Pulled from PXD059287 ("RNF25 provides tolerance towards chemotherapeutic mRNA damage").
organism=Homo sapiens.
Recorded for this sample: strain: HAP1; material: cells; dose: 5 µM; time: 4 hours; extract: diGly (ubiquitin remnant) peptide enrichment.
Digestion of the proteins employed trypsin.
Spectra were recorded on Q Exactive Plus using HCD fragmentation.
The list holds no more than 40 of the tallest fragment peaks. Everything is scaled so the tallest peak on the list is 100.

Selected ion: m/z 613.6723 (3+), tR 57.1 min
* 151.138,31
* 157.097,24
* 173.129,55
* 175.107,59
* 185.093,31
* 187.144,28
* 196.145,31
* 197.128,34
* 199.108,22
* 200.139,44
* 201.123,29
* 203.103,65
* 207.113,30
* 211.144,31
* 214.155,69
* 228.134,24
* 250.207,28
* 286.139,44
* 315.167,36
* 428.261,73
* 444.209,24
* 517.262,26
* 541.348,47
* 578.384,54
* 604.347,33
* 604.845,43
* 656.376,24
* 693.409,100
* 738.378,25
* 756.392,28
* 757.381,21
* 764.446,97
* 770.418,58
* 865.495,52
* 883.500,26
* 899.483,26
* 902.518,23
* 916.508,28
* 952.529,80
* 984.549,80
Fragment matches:
151.138  y1 +K[Label:2H(4)]
250.207  y2 +V
578.384  y6
693.409  y7 +D
764.446  y8 +A
865.495  y9 +T
952.529  y10 +S
203.103  b2 +TT
517.262  b5 +TVN
185.093  b2-H2O
286.139  b3-H2O
756.392  b8-H2O
757.381  b8-NH3
175.107  a2
173.129  internal TV-CO
200.139  internal NI-CO
201.123  internal TV
228.134  internal NI
315.167  internal TVN
Best match: TTTVNIGSISTADGSALVK[Label:2H(4)]
P(correct): 0.99
Formula: C77H131[2H]4N21O30; Error: +0.9 ppm; Matched intensity: 54%; From protein: Exosome complex component RRP43 (EXOSC8, Q96B26); Position in protein: 34-52